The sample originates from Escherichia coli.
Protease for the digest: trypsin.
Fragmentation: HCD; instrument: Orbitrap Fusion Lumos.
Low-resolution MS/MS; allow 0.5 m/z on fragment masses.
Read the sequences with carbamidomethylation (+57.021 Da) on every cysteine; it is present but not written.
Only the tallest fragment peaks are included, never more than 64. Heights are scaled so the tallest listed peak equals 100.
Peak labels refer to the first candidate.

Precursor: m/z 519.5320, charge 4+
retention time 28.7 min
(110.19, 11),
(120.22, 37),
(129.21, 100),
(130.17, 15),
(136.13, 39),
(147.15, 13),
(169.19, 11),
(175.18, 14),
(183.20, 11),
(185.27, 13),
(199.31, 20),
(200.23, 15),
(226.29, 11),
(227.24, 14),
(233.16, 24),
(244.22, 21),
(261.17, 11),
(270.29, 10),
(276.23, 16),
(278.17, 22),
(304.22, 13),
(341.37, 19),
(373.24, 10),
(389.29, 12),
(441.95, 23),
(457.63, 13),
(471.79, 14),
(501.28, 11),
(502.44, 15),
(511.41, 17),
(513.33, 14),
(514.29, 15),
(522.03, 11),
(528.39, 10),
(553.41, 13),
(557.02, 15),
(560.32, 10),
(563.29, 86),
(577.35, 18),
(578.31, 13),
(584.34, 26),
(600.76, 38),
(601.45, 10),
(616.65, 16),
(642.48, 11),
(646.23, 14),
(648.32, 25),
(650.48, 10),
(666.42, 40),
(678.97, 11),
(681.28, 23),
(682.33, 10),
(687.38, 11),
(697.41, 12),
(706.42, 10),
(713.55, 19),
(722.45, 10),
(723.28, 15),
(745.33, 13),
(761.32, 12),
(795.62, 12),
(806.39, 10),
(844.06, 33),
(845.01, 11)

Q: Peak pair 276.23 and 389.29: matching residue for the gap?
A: The distance between the peaks is 113.06, which fits the residue mass of leucine or isoleucine (L/I), 113.08.

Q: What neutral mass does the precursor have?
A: Result 2074.099 Da; calc: (m/z − 1.00728) × 4.

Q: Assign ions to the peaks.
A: 147.15 -> y1 | 244.22 -> y2 | 646.23 -> y6 | 745.33 -> y7 | 687.38 -> y12++ | 795.62 -> y14++ | 844.06 -> y15++ | 600.76 -> y16+++ | 276.23 -> b2 | 389.29 -> b3 | 129.21 -> y1-H2O | 563.29 -> y15+++ or b14+++ | 110.19 -> imm H | 120.22 -> imm F

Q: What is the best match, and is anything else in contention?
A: FKLPTDRVHVHVEEGSPK 99%

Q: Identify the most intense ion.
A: That peak, m/z 129.21, is y1-H2O: the last residue (K), charge 1+ after loss of water.

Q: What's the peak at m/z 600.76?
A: Assignment for m/z 600.76: y16+++, i.e. the last 16 residues (LPTDRVHVHVEEGSPK), charge 3+.